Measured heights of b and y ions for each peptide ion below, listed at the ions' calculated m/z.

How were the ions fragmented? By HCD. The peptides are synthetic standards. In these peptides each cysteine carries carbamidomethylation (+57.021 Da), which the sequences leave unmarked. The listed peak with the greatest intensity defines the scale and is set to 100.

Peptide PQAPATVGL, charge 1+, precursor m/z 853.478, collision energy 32
189.123: 3.0 y2
226.119: 58.0 b2
288.192: 3.0 y3
297.156: 100.0 b3
389.239: 8.0 y4
460.277: 2.0 y5
465.246: 23.0 b5
557.329: 84.0 y6
566.293: 23.0 b6
628.366: 26.0 y7
665.362: 19.0 b7
722.383: 4.0 b8
756.425: 1.0 y8

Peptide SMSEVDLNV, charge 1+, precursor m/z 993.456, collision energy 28
219.080: 33.0 b2
232.129: 23.0 y2
306.112: 26.0 b3
435.154: 100.0 b4
460.240: 16.0 y4
534.223: 62.0 b5
649.250: 91.0 b6
762.334: 47.0 b7

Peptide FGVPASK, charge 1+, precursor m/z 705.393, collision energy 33
147.113: 2.0 y1
205.097: 6.0 b2
234.145: 23.0 y2
304.166: 4.0 b3
305.182: 8.0 y3
401.218: 2.0 b4
402.235: 100.0 y4
472.255: 2.0 b5
501.303: 4.0 y5
558.325: 2.0 y6
559.287: 1.0 b6

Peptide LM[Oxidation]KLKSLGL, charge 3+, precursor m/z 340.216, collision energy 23
132.102: 38.0 y1
189.123: 19.0 y2
261.127: 9.0 b2
315.704: 2.0 b5++
359.220: 3.0 b6++
379.760: 2.0 y7++
389.222: 4.0 b3
415.762: 11.0 b7++
444.273: 100.0 b8++
453.278: 25.0 y8++
502.306: 4.0 b4
517.334: 5.0 y5
630.419: 5.0 y6
717.433: 6.0 b6

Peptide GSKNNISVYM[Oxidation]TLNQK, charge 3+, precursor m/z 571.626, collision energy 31
147.113: 18.0 y1
275.171: 15.0 y2
351.182: 8.0 b7++
375.694: 5.0 y6++
389.214: 61.0 y3
457.226: 37.0 y7++
501.242: 49.0 b5
502.298: 32.0 y4
603.346: 100.0 y5
614.326: 31.0 b6
701.358: 33.0 b7
750.381: 69.0 y6
800.426: 37.0 b8
913.445: 90.0 y7
963.489: 7.0 b9
1012.513: 26.0 y8
1099.545: 20.0 y9

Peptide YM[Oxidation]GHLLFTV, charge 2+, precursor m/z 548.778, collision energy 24
118.086: 27.0 y1
219.134: 86.0 y2
311.106: 6.0 b2
366.202: 20.0 y3
439.715: 22.0 b7++
490.239: 57.0 b8++
505.186: 3.0 b4
618.270: 12.0 b5
731.354: 46.0 b6
786.451: 9.0 y7
878.423: 100.0 b7
933.486: 4.0 y8
979.471: 42.0 b8

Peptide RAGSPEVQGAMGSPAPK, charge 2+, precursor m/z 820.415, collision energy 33
147.113: 7.0 y1
244.166: 100.0 y2
285.167: 1.0 b3
315.203: 3.0 y3
372.199: 4.0 b4
412.255: 28.0 y4
441.725: 8.0 b9++
477.244: 10.0 b10++
499.287: 6.0 y5
542.764: 3.0 b11++
556.309: 9.0 y6
571.275: 3.0 b12++
598.294: 9.0 b6
614.791: 4.0 b13++
663.317: 2.0 b14++
687.349: 4.0 y7
697.363: 8.0 b7
698.836: 4.0 b15++
815.408: 5.0 y9
825.421: 7.0 b8
882.443: 3.0 b9
943.467: 3.0 y10
953.480: 15.0 b10
1042.535: 3.0 y11
1084.520: 12.0 b11
1141.542: 8.0 b12
1228.574: 32.0 b13
1268.630: 3.0 y13
1325.627: 1.0 b14
1396.664: 53.0 b15

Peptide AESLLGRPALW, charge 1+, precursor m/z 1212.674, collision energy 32
201.087: 5.0 b2
205.097: 4.0 y1
288.119: 15.0 b3
318.181: 12.0 y2
389.218: 4.0 y3
401.203: 21.0 b4
486.271: 55.0 y4
514.287: 10.0 b5
571.309: 5.0 b6
642.372: 7.0 y5
727.410: 100.0 b7
812.478: 8.0 y7
895.500: 9.0 b9
925.562: 7.0 y8
1008.584: 35.0 b10
1012.594: 93.0 y9

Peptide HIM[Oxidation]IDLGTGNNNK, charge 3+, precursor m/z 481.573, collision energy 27
131.081: 3.0 y2++
147.113: 5.0 y1
199.596: 3.0 b3++
251.150: 13.0 b2
256.138: 3.0 b4++
261.156: 3.0 y2
313.652: 33.0 b5++
324.159: 10.0 y6++
352.670: 3.0 y7++
370.194: 3.0 b6++
375.199: 3.0 y3
398.186: 23.0 b3
398.705: 3.0 b7++
409.212: 1.0 y8++
449.229: 4.0 b8++
489.242: 14.0 y4
511.270: 22.0 b4
546.263: 42.0 y5
626.297: 100.0 b5
647.311: 19.0 y6
704.332: 39.0 y7
739.381: 14.0 b6
796.402: 12.0 b7
817.416: 6.0 y8

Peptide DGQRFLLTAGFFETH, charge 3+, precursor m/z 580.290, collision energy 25
129.066: 1.0 y2++
156.077: 13.0 y1
257.124: 14.0 y2
267.121: 2.0 y4++
302.646: 2.0 b5++
340.656: 14.0 y5++
359.188: 14.0 b6++
369.166: 2.0 y6++
386.167: 10.0 y3
404.685: 10.0 y7++
415.730: 16.0 b7++
455.209: 16.0 y8++
466.253: 34.0 b8++
501.772: 9.0 b9++
511.751: 3.0 y9++
530.283: 11.0 b10++
533.235: 42.0 y4
568.293: 4.0 y10++
603.817: 2.0 b11++
604.284: 6.0 b5
680.304: 26.0 y5
717.368: 43.0 b6
719.878: 2.0 y12++
737.325: 100.0 y6
783.907: 2.0 y13++
808.362: 40.0 y7
830.452: 44.0 b7
909.410: 33.0 y8
931.500: 15.0 b8
1002.537: 5.0 b9
1022.494: 6.0 y9
1059.558: 12.0 b10
1206.627: 2.0 b11

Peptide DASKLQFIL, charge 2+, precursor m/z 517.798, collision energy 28
132.102: 24.0 y1
187.071: 10.0 b2
245.186: 12.0 y2
322.174: 7.0 b6++
392.254: 1.0 y3
395.708: 9.0 b7++
402.198: 2.0 b4
515.282: 4.0 b5
643.341: 34.0 b6
761.492: 2.0 y6
790.409: 100.0 b7
848.524: 11.0 y7
903.493: 15.0 b8

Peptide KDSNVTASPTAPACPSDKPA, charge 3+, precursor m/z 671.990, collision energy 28
187.108: 32.0 y2
244.129: 5.0 b2
307.661: 13.0 y6++
315.203: 5.0 y3
323.164: 2.0 b6++
331.161: 2.0 b3
358.682: 2.0 b7++
387.676: 15.0 y7++
402.198: 6.0 b8++
430.230: 2.0 y4
445.204: 1.0 b4
450.725: 3.0 b9++
471.721: 100.0 y9++
501.249: 8.0 b10++
507.240: 16.0 y10++
517.262: 3.0 y5
536.767: 4.0 b11++
544.273: 11.0 b5
585.293: 5.0 b12++
606.290: 17.0 y12++
614.314: 55.0 y6
620.812: 2.0 b13++
645.320: 5.0 b6
649.806: 4.0 y13++
700.827: 3.0 b14++
716.357: 18.0 b7
774.345: 20.0 y7
785.383: 11.0 y16++
803.389: 40.0 b8
845.382: 11.0 y8
914.431: 1.0 b18++
942.435: 83.0 y9
943.433: 32.0 y19++
1001.490: 14.0 b10
1013.472: 10.0 y10
1072.527: 48.0 b11
1114.520: 4.0 y11
1211.573: 3.0 y12
1240.617: 5.0 b13
1400.647: 3.0 b14

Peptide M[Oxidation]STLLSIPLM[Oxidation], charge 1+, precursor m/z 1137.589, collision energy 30
166.053: 17.0 y1
235.075: 21.0 b2
279.137: 11.0 y2
336.122: 17.0 b3
376.190: 100.0 y3
449.206: 34.0 b4
489.274: 18.0 y4
562.291: 19.0 b5
649.323: 13.0 b6